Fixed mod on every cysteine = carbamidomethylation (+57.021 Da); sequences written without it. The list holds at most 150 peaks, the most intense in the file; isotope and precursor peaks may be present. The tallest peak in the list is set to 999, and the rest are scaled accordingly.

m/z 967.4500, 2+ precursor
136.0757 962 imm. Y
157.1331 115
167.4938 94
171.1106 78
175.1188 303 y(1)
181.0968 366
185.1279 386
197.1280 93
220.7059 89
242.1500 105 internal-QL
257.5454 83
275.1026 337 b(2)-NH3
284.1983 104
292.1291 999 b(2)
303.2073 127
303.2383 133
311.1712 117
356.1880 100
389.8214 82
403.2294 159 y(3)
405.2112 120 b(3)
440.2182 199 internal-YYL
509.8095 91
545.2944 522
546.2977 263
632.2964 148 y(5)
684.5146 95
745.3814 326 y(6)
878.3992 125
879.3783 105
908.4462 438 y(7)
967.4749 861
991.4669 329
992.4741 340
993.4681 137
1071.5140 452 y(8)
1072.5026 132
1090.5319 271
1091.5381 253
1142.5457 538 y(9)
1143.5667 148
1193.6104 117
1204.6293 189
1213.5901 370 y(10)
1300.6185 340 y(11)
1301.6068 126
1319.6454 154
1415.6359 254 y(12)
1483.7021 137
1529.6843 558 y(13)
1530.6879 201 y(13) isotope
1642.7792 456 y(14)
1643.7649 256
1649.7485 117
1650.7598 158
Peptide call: YQLNDSAAYYLNDLDR
Reliability: 99%
Mass error: +0.0 ppm; Bonds covered: 12 of 15; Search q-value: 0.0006; Specificity: one end was not made by the enzyme

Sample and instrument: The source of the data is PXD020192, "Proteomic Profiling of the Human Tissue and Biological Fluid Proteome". The sample was prepared from Homo sapiens. Proteins were digested with trypsin. Acquisition details: instrument Q Exactive HF, fragmentation HCD.